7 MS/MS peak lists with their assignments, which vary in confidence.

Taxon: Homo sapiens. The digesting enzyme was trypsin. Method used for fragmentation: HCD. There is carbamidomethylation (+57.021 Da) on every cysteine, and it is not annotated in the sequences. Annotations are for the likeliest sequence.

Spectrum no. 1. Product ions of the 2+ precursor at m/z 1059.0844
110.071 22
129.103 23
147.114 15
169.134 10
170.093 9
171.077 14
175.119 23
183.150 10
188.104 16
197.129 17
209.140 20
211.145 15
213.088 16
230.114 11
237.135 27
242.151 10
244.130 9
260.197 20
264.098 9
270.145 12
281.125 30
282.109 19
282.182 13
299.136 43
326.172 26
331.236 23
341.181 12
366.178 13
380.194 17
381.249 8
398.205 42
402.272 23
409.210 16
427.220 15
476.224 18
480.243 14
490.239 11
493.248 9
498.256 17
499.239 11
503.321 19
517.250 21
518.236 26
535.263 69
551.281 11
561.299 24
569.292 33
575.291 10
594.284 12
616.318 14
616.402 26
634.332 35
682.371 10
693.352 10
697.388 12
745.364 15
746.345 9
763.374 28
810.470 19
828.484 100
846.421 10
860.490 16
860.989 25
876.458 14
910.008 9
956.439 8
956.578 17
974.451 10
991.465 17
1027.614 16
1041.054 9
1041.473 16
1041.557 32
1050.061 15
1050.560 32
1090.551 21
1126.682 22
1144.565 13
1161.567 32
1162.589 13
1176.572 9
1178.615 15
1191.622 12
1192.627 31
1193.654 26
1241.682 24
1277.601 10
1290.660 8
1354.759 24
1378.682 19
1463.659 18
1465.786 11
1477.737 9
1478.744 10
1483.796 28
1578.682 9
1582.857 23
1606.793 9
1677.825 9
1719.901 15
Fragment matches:
- 110.071: imm. H
- 129.103: y1-H2O
- 147.114: y1
- 171.077: b1
- 209.140: int(VH-CO)
- 213.088: int(PD)
- 237.135: int(VH)
- 244.130: int(TAA)
- 260.197: y2
- 281.125: b2-H2O
- 282.109: b2-NH3
- 299.136: b2
- 326.172: int(PDL)
- 331.236: y3
- 341.181: int(KPD)
- 366.178: int(HVE)
- 380.194: b3-H2O
- 398.205: b3
- 402.272: y4
- 427.220: int(PDLT)
- 498.256: int(PDLTA)
- 503.321: y5
- 517.250: b4-H2O
- 518.236: b4-NH3
- 535.263: b4
- 569.292: int(PDLTAA)
- 616.318: b5-H2O
- 616.402: y6
- 634.332: b5
- 745.364: b6-H2O
- 746.345: b6-NH3
- 763.374: b6
- 810.470: y8-H2O
- 828.484: y8
- 860.490: y16^2+
- 860.989: y16^2+ 13C
- 876.458: b7
- 956.578: y9
- 974.451: b8-NH3
- 1027.614: y10
- 1050.560: precursor-NH3^2+
- 1090.551: b9
- 1126.682: y11
- 1144.565: b10-NH3
Putative peptide: (+42.01)-QQVHVELDVAKPDLTAALK
Certainty: near certain

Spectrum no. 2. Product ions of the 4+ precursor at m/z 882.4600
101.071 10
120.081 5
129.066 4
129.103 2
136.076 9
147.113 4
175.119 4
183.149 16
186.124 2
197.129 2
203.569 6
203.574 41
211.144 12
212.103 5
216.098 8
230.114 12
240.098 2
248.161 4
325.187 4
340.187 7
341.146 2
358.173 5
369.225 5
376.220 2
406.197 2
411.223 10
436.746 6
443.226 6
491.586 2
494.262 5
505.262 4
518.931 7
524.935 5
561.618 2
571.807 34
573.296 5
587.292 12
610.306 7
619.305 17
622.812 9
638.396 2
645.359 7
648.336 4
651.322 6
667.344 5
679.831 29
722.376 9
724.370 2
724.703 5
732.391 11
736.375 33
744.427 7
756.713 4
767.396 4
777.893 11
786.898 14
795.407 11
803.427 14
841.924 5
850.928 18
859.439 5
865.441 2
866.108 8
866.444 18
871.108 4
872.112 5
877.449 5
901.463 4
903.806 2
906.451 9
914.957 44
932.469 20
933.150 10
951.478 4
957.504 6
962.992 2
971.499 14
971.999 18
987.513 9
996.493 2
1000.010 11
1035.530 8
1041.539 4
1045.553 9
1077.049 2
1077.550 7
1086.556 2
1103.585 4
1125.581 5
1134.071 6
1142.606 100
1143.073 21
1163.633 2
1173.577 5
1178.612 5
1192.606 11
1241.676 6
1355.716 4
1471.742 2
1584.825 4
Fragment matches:
- 101.071: imm. Q
- 129.066: int(AG)
- 129.103: y1-H2O
- 147.113: y1
- 183.149: int(PL-CO)
- 197.129: int(VP)
- 211.144: int(PL)
- 212.103: int(TQ-H2O)
- 216.098: int(TN)
- 230.114: int(TQ)
- 248.161: y2
- 340.187: int(PLE)
- 358.173: int(TQQ)
- 376.220: y3
- 411.223: int(PLEA)
- 436.746: b7^2+
- 494.262: b8^2+
- 505.262: y4
- 524.935: b15^3+
- 571.807: y10^2+
- 587.292: b10^2+
- 610.306: b17^3+
- 619.305: y5
- 622.812: b11^2+
- 645.359: b5
- 651.322: b12^2+
- 679.831: b13^2+
- 724.370: b21^3+
- 724.703: b21^3+ 13C
- 732.391: y6
- 736.375: b14^2+
- 744.427: b6
- 777.893: b15-H2O^2+
- 786.898: b15^2+
- 795.407: b23^3+
- 803.427: y7
- 841.924: b16-H2O^2+
- 850.928: b16^2+
- 906.451: b17-NH3^2+
- 914.957: b17^2+
- 932.469: y8
- 962.992: b18-NH3^2+
- 971.499: b18^2+
- 971.999: b18^2+ 13C
- 987.513: b8
- 1000.010: b19^2+
- 1035.530: b20^2+
- 1045.553: y9
- 1077.049: b21-H2O^2+
- 1077.550: b21-H2O^2+ 13C
- 1125.581: y10-NH3
- 1134.071: b22-H2O^2+
- 1142.606: y10
- 1143.073: b22^2+
- 1173.577: b10
- 1192.606: b23^2+
- 1241.676: y11
- 1355.716: y12
- 1471.742: b14
- 1584.825: y15
Putative peptide: LRHTHVQDGEAGGITQQIGATNVPLEAINEQTK at M+1
Certainty: very likely

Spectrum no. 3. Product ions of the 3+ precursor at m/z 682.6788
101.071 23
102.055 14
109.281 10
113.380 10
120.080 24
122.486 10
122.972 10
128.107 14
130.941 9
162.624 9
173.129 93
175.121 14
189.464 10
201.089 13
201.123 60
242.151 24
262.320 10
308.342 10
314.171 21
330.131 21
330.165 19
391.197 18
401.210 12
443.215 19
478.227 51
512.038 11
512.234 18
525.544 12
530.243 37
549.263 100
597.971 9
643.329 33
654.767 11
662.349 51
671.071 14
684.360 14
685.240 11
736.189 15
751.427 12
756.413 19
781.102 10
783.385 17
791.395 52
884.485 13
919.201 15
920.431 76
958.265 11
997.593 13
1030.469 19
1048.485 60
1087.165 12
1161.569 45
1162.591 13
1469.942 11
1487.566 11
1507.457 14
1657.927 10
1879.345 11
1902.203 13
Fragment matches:
- 101.071: imm. Q
- 102.055: imm. E
- 173.129: a2
- 175.121: y1
- 201.123: b2
- 242.151: int(LQ)
- 314.171: int(LEA)
- 330.131: int(EAE)
- 330.165: b3
- 391.197: y3
- 401.210: b4
- 443.215: int(LEAE)
- 478.227: y4
- 512.234: b5-H2O
- 530.243: b5
- 549.263: y5
- 643.329: b6
- 662.349: y6
- 756.413: b7
- 791.395: y7
- 920.431: y8
- 1030.469: y9-H2O
- 1048.485: y9
- 1161.569: y10
Putative peptide: SLEAEILQ(+0.98)LQEELASSER
Certainty: toss-up
Runners-up: SLEAEILQLQEELASSER at M+1, toss-up
The 1 Da shift has two readings: isotope or deamidation.

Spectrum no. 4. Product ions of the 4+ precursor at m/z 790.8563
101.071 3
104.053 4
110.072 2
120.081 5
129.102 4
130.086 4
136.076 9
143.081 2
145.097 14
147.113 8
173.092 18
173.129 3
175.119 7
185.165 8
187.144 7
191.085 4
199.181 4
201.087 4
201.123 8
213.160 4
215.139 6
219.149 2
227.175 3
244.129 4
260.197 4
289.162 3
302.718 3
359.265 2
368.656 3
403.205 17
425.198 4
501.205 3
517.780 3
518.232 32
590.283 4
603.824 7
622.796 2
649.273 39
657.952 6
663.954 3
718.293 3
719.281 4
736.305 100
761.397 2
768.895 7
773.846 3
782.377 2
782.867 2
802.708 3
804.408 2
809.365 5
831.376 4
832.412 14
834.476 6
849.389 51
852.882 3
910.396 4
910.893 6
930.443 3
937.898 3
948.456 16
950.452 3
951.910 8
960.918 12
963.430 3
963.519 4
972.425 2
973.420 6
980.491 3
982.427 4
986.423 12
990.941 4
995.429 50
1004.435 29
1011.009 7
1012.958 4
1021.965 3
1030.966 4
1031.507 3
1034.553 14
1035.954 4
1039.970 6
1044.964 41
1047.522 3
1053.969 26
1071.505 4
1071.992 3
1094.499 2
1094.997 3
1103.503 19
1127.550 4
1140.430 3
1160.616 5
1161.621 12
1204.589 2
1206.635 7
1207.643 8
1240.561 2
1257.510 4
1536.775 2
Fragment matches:
- 101.071: imm. Q
- 104.053: imm. M
- 110.072: imm. H
- 120.081: imm. F
- 175.119: y1
- 289.162: y2
- 368.656: y6^2+
- 403.205: y3
- 425.198: y7^2+
- 501.205: y4-NH3
- 518.232: y4
- 649.273: y5
- 718.293: y6-H2O
- 719.281: y6-NH3
- 736.305: y6
- 831.376: y7-H2O
- 849.389: y7
- 930.443: y8-H2O
- 948.456: y8
- 1047.522: y9
Putative peptide: (+42.01)-MFFDAELSQM(+15.99)QTHVSDTSVVLSMDNNR
Certainty: likely
Runners-up: (+42.01)-M(+15.99)FFDAELSQMQTHVSDTSVVLSMDNNR, long shot
Same sequence; the site is what is uncertain.

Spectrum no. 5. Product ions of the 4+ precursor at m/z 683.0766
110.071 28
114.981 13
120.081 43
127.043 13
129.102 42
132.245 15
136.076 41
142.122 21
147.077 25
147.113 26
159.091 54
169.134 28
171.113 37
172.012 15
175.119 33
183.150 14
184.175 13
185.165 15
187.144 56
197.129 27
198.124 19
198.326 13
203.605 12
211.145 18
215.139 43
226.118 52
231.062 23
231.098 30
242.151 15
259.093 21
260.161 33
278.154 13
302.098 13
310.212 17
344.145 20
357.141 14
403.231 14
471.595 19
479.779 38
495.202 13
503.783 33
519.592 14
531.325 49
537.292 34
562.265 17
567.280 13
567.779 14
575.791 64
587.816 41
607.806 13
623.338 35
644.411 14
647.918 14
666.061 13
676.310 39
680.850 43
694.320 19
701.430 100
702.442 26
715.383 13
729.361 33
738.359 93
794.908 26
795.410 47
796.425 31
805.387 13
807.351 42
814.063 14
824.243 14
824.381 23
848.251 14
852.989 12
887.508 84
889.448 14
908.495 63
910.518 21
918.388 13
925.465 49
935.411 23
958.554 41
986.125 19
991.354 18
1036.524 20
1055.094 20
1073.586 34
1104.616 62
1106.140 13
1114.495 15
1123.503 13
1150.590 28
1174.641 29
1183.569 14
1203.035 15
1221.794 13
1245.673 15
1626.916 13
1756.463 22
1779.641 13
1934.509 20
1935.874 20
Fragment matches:
- 110.071: imm. H
- 159.091: imm. W
- 175.119: y1
- 231.098: a2
- 259.093: b2
- 302.098: int(DDA)
- 344.145: int(LDD)
- 403.231: y3
- 479.779: y8^2+
- 531.325: y4
- 537.292: y9^2+
- 562.265: b5-H2O
- 587.816: y10^2+
- 623.338: y11^2+
- 644.411: y5
- 676.310: b6-H2O
- 680.850: y12^2+
- 694.320: b6
- 701.430: y6
- 729.361: y13-H2O^2+
- 738.359: y13^2+
- 794.908: y14^2+
- 795.410: y14^2+ 13C
- 807.351: b7-H2O
- 887.508: y7
- 935.411: b8-H2O
- 958.554: y8
- 1073.586: y9
- 1123.503: b10-H2O
- 1174.641: y10
- 1245.673: y11
Putative peptide: EEIAHNMQSTLDDATDAWGIKVER
Certainty: near certain

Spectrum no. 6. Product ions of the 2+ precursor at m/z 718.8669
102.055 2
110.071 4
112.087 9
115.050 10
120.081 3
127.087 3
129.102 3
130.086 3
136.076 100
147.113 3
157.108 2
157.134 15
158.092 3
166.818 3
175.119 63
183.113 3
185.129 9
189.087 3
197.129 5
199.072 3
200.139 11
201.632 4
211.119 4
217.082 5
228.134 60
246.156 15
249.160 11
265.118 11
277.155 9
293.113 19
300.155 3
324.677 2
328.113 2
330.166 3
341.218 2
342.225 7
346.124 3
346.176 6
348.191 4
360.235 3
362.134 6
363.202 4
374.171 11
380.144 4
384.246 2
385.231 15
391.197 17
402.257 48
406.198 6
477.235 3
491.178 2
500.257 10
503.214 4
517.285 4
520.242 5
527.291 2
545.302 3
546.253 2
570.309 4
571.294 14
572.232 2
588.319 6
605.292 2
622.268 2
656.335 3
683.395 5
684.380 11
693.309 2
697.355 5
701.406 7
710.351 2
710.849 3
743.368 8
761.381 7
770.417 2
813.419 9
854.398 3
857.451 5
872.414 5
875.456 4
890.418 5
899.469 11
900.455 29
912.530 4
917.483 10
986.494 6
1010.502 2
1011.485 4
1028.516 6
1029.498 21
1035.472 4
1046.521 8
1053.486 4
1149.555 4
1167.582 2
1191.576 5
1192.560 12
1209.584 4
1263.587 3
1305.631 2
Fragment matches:
- 102.055: imm. E
- 112.087: imm. R-NH3
- 115.050: b1
- 136.076: imm. Y
- 157.108: y1-H2O
- 157.134: int(LA-CO)
- 158.092: y1-NH3
- 175.119: y1
- 185.129: int(LA)
- 189.087: int(ES-CO)
- 199.072: int(ES-H2O)
- 200.139: a2
- 217.082: int(ES)
- 228.134: b2
- 249.160: int(LY-CO)
- 265.118: int(YE-CO)
- 277.155: int(LY)
- 293.113: int(YE)
- 300.155: int(LAD)
- 328.113: int(ESE-H2O)
- 330.166: int(SEL)
- 346.124: int(ESE)
- 362.134: int(YES-H2O)
- 363.202: a3
- 380.144: int(YES)
- 384.246: y3-H2O
- 385.231: y3-NH3
- 391.197: b3
- 402.257: y3
- 406.198: int(LYE)
- 500.257: y4-NH3
- 517.285: y4
- 520.242: b4
- 570.309: y5-H2O
- 571.294: y5-NH3
- 588.319: y5
- 605.292: y10^2+
- 683.395: y6-H2O
- 684.380: y6-NH3
- 701.406: y6
- 710.351: precursor-NH3^2+
- 710.849: precursor-NH3^2+ 13C
- 813.419: y7-NH3
- 899.469: y8-H2O
- 900.455: y8-NH3
- 917.483: y8
- 1028.516: y9-H2O
- 1029.498: y9-NH3
- 1035.472: b9
- 1046.521: y9
- 1191.576: y10-H2O
- 1192.560: y10-NH3
- 1209.584: y10
- 1305.631: y11-NH3
Putative peptide: (+43.01)-ALYESELADARR
Certainty: near certain

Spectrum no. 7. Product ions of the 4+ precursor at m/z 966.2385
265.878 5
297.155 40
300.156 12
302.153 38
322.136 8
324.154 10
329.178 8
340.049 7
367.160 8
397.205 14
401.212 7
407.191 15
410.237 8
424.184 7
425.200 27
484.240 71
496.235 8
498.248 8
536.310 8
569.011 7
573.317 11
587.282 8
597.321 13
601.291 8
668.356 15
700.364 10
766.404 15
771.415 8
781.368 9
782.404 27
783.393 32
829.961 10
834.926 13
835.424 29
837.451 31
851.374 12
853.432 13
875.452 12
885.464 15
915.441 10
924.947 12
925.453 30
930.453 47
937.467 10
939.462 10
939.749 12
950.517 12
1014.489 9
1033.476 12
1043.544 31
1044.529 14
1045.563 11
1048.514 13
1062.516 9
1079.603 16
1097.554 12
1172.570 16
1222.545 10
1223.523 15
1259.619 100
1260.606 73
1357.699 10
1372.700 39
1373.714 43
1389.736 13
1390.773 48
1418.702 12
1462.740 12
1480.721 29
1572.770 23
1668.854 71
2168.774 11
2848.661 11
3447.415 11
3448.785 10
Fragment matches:
- 297.155: int(PAQ)
- 300.156: int(DAL)
- 302.153: b3
- 397.205: y3
- 410.237: int(PAQI)
- 484.240: y4
- 587.282: b6
- 597.321: y5
- 668.356: y6
- 700.364: b7
- 771.415: b8
- 783.393: y7
- 834.926: y15^2+
- 835.424: y15^2+ 13C
- 885.464: y16^2+
- 930.453: y8
- 1043.544: y9
- 1172.570: y10
- 1259.619: y11
- 1372.700: y12
- 1373.714: y12 13C
- 1462.740: b15-H2O
- 1480.721: b15
- 1572.770: y30-NH3^2+
- 1668.854: y15
Putative peptide: VMAVDALASSHPLSTPASEINTPAQISELFDAISYSK at M+1
Certainty: very likely